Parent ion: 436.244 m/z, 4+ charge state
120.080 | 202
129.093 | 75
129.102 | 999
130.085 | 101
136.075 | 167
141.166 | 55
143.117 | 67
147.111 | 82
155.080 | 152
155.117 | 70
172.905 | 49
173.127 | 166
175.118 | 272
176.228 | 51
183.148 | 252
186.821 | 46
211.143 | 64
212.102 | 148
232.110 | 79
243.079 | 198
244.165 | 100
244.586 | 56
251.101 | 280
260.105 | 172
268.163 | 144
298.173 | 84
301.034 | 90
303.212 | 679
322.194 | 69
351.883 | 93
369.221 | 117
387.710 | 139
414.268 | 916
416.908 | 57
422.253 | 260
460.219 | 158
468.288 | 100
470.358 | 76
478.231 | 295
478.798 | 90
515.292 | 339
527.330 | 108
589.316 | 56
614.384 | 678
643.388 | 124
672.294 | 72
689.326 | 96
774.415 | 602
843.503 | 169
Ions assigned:
y1 +R 175.118
y2 +K 303.212
y4 +PD 515.292
y5 +K 643.388
y5^2 322.194
y7 +SL 843.503
y7^2 422.253
y8^2 +I 478.798
y9^2 +P 527.330
y9^3 351.883
b4 478.231
b6 +PN 689.326
b4-18 460.219
b6-17 672.294
a2 251.101
internal-PIS 298.173
Imm-Y 136.075
Candidates, best first:
1. DYKAPNPISLKPDKR | almost certain, 99%
Elemental formula: C78H128N22O23
Calculated mass: 1740.9523 Da
Bond coverage: 8 of 14
Precursor neutral mass: 1740.947 Da
Order not fixed by the main ion series: D1-A4, P5-N6, S9-L10, P12-D13

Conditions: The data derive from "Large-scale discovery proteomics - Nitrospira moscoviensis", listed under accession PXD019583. The origin of the sample is Nitrospira moscoviensis. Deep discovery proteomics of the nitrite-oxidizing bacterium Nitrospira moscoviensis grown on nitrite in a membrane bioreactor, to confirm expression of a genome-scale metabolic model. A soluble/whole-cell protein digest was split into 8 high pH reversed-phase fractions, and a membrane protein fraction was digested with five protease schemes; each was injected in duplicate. The sample: run type: fraction series; strain: M-1; genome: NZ_CP011801.1; material: cells; medium: NOB mineral salts medium with nitrite; setting: membrane bioreactor, steady state; extract: soluble protein fraction, high pH reversed-phase fractionated; fraction: high pH fraction 6. Cleavage enzyme: trypsin. The experiment used Q Exactive as its mass spectrometer.